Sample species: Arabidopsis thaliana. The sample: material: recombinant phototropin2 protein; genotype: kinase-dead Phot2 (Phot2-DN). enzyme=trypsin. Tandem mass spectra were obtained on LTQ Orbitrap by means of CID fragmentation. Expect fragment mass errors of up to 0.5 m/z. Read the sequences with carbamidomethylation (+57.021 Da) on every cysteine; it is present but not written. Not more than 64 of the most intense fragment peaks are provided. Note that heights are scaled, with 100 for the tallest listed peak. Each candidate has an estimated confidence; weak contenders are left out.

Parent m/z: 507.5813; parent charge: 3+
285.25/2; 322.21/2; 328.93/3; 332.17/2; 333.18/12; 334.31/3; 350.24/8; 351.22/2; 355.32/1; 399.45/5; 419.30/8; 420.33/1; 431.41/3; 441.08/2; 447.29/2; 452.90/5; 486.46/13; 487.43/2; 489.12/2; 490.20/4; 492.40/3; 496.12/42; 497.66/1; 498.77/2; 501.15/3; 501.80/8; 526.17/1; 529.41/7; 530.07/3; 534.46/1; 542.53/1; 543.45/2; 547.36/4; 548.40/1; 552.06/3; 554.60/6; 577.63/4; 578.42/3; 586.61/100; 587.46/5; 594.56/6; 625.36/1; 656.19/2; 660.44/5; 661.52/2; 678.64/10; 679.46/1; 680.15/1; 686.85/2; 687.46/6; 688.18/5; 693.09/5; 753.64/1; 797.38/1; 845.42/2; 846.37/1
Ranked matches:
- FW[+15.9949]NIFHLQPM[+15.9949]R (35%)
- FW[+15.9949]NLFHLQPM[+15.9949]R (35%)
The sequence fits with Ile and with Leu.
Observed mass: 1519.722 Da
Peaks accounted for (best match):
333.18 → b2-NH3
350.24 → b2
351.22 → b2+i
399.45 → y6^2
419.30 → y3
420.33 → y3+i
431.41 → b6^2
447.29 → b3-NH3
501.80 → parent-H2O^3
547.36 → y4
548.40 → y4+i
586.61 → y9^2
660.44 → y5
661.52 → y5+i
678.64 → y10-H2O^2
687.46 → y10^2